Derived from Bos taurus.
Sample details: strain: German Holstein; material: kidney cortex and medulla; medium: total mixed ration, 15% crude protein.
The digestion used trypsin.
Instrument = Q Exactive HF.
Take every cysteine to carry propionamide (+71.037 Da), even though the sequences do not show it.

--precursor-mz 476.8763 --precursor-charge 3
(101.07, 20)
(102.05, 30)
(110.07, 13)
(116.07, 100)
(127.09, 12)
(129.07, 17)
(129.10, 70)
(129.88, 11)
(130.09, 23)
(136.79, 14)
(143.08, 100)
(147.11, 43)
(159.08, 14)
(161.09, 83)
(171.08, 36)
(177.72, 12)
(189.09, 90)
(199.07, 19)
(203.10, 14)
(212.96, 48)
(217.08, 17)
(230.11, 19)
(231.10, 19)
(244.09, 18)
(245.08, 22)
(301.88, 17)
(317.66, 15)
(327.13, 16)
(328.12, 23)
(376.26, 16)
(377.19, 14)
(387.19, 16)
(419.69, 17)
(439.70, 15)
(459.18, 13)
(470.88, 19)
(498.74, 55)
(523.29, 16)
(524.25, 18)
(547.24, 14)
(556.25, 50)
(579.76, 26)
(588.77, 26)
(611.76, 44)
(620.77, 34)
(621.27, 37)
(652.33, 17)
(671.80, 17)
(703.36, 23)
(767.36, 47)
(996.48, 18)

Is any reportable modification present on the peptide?
Yes, modified as follows: oxidation on M9.

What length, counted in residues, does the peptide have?
Residue count: 12.

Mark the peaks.
- 147.11: y1
- 376.26: y3
- 523.29: y4
- 652.33: y5
- 767.36: y6
- 996.48: y8
- 498.74: y8 2+
- 556.25: y9 2+
- 620.77: y10 2+
- 189.09: b2
- 129.10: y1-H2O
- 130.09: y1-NH3
- 317.66: y5-H2O 2+
- 703.36: y6-CH4SO
- 439.70: y7-NH3 2+
- 547.24: y9-H2O 2+
- 611.76: y10-H2O 2+
- 171.08: b2-H2O
- 161.09: a2
- 470.88: p-H2O 3+
- 199.07: DT-H2O internal
- 203.10: TE-CO internal
- 217.08: DT internal
- 230.11: TQ internal
- 231.10: TE internal
- 244.09: QD internal
- 245.08: ED internal
- 377.19: M[+15.9949]TK internal
- 101.07: immonium Q
- 102.05: immonium E
- 621.27: y10 2+ isotope

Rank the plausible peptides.
STEDTQDEM[+15.9949]TKK (99%)